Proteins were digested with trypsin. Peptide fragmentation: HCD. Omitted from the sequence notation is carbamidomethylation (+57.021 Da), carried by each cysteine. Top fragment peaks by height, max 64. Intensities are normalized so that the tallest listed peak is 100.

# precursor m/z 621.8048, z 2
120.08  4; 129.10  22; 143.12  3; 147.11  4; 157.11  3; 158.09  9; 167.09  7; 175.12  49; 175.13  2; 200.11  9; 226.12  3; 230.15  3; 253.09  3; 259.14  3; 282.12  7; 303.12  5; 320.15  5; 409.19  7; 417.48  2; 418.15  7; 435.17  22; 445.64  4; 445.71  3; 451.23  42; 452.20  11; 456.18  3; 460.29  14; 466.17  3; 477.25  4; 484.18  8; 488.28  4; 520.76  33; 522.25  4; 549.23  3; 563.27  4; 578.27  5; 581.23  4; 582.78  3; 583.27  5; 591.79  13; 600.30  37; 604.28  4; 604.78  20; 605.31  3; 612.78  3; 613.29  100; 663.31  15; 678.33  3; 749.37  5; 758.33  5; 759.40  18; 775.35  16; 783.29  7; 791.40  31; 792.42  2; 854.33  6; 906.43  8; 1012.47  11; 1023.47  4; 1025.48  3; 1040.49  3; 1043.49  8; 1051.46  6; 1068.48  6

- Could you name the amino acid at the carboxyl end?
  Arginine, i.e. R.

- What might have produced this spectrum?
  #1 (carb)-RHDKPDFER [very strong]

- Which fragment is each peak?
  613.29 → precursor-NH3++
175.12 → y1+
451.23 → y3+
791.40 → y6+
435.17 → b3-NH3+
775.35 → b6-NH3+
663.31 → y5+
452.20 → b3+
200.11 → b1+
158.09 → y1-NH3+
1043.49 → y8+
906.43 → y7+
1068.48 → b8+
1051.46 → b8-NH3+
320.15 → b2-NH3+
563.27 → b4-NH3+
120.08 → immonium F
522.25 → y8++
253.09 → int(HD)
1040.49 → a8+
549.23 → y4-NH3+
1025.48 → y8-H2O+
157.11 → y1-H2O+

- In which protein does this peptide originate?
  Titin (TTN, Q8WZ42), residues 16262 to 16270.

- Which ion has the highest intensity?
  That peak, m/z 613.29, is precursor-NH3++: the whole peptide after loss of ammonia.